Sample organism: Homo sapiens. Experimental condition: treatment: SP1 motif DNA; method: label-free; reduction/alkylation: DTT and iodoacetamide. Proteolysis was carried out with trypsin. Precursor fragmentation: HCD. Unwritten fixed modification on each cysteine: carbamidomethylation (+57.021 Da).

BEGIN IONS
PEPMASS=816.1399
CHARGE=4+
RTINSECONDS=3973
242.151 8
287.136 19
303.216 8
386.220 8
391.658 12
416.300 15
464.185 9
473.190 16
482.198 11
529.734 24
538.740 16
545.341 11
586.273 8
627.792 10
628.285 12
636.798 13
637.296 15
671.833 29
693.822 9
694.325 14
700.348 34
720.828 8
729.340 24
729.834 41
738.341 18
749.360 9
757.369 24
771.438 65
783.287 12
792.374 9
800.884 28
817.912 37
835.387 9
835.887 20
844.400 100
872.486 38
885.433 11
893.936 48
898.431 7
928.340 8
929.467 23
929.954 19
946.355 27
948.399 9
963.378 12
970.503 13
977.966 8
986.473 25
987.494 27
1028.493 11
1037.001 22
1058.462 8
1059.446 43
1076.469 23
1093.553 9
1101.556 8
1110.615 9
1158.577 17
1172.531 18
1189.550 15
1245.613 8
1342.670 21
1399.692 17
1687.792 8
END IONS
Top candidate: QICCHTYLLTNAVSSNGPSGNDTPEELRK 0.99
Modifications: only the fixed ones
Formula: C135H217N41O49S2
Monoisotopic mass: 3260.5190 Da
Error: +3.5 ppm
Intensity explained: 84%
Backbone bonds with an ion: 19 of 28
Assignments:
242.151  b(2)
287.136  TNA internal
303.216  y(2)
386.220  y(6)²⁺
391.658  b(6)-H2O²⁺
416.300  y(3)
473.190  b(7)-H2O²⁺
482.198  b(7)²⁺
529.734  b(8)-H2O²⁺
538.740  b(8)²⁺
545.341  y(4)
586.273  b(9)-H2O²⁺
636.798  b(10)-H2O²⁺
637.296  b(10)-NH3²⁺
671.833  y(12)²⁺
693.822  b(11)-H2O²⁺
694.325  b(11)-H2O²⁺ 13C
700.348  y(13)²⁺
729.340  b(12)-H2O²⁺
729.834  b(12)-NH3²⁺
738.341  b(12)²⁺
757.369  y(14)²⁺
771.438  y(6)
783.287  b(6)-NH3
792.374  y(15)-NH3²⁺
800.884  y(15)²⁺
835.387  y(16)-H2O²⁺
835.887  y(16)-NH3²⁺
844.400  y(16)²⁺
872.486  y(7)
885.433  y(17)-NH3²⁺
893.936  y(17)²⁺
946.355  b(7)-NH3
963.378  b(7)
977.966  y(19)-NH3²⁺
986.473  y(19)²⁺
1028.493  y(20)-NH3²⁺
1037.001  y(20)²⁺
1058.462  b(8)-H2O
1059.446  b(8)-NH3
1076.469  b(8)
1093.553  y(21)²⁺
1101.556  y(9)
1158.577  y(10)
1172.531  b(9)-NH3
1189.550  b(9)
1245.613  y(11)
1342.670  y(12)
1399.692  y(13)
1687.792  y(16)